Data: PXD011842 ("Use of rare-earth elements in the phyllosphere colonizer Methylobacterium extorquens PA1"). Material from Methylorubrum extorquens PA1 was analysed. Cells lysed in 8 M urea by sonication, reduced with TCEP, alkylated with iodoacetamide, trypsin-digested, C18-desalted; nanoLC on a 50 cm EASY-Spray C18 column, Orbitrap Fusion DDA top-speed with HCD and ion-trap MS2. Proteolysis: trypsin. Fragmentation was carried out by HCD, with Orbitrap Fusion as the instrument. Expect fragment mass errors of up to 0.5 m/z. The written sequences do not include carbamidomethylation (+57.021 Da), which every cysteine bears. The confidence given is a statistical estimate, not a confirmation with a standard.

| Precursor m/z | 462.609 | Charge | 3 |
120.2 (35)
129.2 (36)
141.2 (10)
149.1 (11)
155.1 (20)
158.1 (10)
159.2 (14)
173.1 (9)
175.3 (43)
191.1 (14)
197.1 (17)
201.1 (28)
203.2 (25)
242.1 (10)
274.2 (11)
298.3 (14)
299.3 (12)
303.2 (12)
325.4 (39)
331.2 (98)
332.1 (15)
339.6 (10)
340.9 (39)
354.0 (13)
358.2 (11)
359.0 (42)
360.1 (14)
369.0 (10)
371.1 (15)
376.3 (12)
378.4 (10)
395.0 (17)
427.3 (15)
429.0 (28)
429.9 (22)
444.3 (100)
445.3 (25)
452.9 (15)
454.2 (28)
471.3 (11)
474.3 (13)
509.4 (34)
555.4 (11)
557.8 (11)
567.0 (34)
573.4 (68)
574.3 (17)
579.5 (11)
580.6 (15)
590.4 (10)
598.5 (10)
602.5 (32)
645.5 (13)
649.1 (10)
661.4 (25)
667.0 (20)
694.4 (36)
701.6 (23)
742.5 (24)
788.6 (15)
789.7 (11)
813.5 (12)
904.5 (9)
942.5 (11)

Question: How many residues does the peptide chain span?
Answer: Residue count: 13.

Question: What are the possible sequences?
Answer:
* IPPHAGAVVVNRR: fairly confident

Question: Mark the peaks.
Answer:
y1+	175.3
y2+	331.2
y6+	742.5
y7+	813.5
b6+	573.4
y1-NH3+	158.1
b4-H2O+ or y3-H2O+	427.3
y3+ or b4+	445.3
y9++ or b10++	471.3
b6+ isotope	574.3

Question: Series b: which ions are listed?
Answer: b6.

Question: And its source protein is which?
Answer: Glycosyl transferase family 2 (TK0001_4407, A0A2N9AUK9), residues 111 to 123.

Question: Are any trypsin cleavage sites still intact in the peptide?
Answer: The sequence shows 1: after R12.